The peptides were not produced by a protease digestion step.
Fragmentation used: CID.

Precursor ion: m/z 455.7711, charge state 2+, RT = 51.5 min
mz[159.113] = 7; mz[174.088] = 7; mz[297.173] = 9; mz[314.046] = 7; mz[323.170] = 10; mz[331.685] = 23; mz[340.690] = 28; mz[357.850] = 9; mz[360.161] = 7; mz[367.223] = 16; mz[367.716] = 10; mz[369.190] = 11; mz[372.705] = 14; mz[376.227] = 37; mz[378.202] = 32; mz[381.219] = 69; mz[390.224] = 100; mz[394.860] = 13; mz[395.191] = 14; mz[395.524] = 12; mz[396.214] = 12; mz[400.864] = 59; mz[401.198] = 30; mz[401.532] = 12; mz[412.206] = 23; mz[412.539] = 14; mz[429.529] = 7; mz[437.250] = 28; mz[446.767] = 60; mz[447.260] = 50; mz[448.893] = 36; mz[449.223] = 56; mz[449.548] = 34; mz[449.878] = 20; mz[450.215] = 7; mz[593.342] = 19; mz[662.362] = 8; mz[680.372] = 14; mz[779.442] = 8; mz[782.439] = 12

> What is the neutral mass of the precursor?
909.528 Da, obtained as 2 × (m/z − 1.00728).

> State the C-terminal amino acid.
The residue is leucine or isoleucine (L/I).

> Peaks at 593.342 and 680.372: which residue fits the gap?
Spacing 87.030 -> serine (S), residue mass 87.032.

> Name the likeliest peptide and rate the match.
* KEVVHSVL: 98%

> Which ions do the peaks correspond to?
b7++: 390.224
b7-H2O++: 381.219
p-H2O++: 446.767
p-NH3++: 447.260
b6++: 340.690
y4-H2O: 437.250
b6-H2O++: 331.685
b5: 593.342
b6: 680.372
y7: 782.439
b5++: 297.173
b6-H2O: 662.362
b7: 779.442

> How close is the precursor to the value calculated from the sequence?
We calculate m/z 455.7715, so the error is -0.8 ppm.

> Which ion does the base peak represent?
m/z 390.224 is due to b7++, that is, the first 7 residues (KEVVHSV), charge 2+.

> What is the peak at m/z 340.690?
At m/z 340.690 the ion is b6++, which denotes the first 6 residues (KEVVHS), charge 2+.